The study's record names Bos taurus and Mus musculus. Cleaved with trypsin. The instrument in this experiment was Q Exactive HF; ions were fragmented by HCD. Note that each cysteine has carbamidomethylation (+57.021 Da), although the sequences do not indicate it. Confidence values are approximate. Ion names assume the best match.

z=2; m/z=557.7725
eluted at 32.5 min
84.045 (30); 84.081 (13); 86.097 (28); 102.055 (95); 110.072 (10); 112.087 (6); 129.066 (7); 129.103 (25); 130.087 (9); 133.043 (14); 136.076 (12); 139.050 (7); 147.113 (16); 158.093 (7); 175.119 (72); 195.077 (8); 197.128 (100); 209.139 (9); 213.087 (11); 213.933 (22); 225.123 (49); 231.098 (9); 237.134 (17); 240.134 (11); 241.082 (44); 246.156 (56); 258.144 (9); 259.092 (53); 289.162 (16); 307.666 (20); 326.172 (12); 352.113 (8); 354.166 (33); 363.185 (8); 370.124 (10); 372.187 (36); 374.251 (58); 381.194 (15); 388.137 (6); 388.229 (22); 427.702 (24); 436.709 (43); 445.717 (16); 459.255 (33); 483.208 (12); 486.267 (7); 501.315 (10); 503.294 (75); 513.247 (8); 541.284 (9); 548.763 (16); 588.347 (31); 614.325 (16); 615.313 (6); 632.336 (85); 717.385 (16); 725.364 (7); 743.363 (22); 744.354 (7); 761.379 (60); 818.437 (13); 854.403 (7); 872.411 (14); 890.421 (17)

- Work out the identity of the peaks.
  - 175.119: y1+ +R
- 246.156: y2+ +A
- 374.251: y3+ +K
- 503.294: y4+ +E
- 632.336: y5+ +E
- 761.379: y6+ +E
- 381.194: y6++
- 890.421: y7+ +E
- 445.717: y7++
- 225.123: b2+ +[-17.0265]-QL
- 354.166: b3+ +E
- 483.208: b4+ +E
- 158.093: y1-NH3+
- 486.267: y4-NH3+
- 614.325: y5-H2O+
- 615.313: y5-NH3+
- 307.666: y5-H2O++
- 743.363: y6-H2O+
- 744.354: y6-NH3+
- 372.187: y6-H2O++
- 872.411: y7-H2O+
- 436.709: y7-H2O++
- 84.045: a1+
- 197.128: a2+
- 326.172: a3+
- 548.763: precursor-H2O++
- 231.098: internal EE-CO
- 240.134: internal EK-H2O
- 241.082: internal EE-H2O
- 258.144: internal EK
- 259.092: internal EE
- 370.124: internal EEE-H2O
- 388.137: internal EEE
- 84.081: imm. K-NH3
- 86.097: imm. L/I
- 102.055: imm. E
- 112.087: imm. R-NH3

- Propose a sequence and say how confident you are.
  * [-17.0265]-QLEEEEKAR (0.99)

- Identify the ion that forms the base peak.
  m/z 197.128, ion a2+, the first 2 residues (QL), charge 1+, minus CO.

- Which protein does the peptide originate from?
  Regulator of G-protein signaling 9 (Rgs9, O54828, Mus musculus), residues 448 to 456.

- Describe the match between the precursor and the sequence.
  By calculation the m/z is 557.7724, which means an error of +0.2 ppm.

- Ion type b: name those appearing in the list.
  b2, b3 and b4.